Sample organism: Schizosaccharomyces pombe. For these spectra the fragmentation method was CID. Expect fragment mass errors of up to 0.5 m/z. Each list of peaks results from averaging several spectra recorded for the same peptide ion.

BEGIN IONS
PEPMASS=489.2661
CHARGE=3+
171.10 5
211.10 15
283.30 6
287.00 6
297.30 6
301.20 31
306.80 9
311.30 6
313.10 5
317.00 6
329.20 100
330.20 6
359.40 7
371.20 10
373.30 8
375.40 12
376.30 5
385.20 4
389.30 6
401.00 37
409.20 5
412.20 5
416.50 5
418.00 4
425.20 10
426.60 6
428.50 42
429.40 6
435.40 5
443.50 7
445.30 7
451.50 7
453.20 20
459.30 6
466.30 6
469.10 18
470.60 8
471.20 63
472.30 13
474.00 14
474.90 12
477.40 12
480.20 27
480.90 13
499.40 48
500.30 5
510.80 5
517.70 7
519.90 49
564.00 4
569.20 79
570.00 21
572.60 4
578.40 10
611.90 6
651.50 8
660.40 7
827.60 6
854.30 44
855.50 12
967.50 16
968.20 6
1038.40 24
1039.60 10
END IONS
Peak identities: 329.20: y(3), 499.40: y(5), 306.80: y(6)^2, 578.40: y(11)^2, 371.20: b(6)^2, 854.30: b(7), 967.50: b(8), 1038.40: b(9), 519.90: b(9)^2, 569.20: b(10)^2, 510.80: b(9)-H2O^2, 283.30: a(2), 500.30: y(5)+i, 1039.60: b(9)+i
Best match: YFFDAPLLAVPGR [99%]
PTMs: none; Calculated mass: 1464.7765 Da; Matched intensity: 42%; Organism: Schizosaccharomyces pombe; Stretches of unproven order: Y1-F2, F3-P6, P11-R13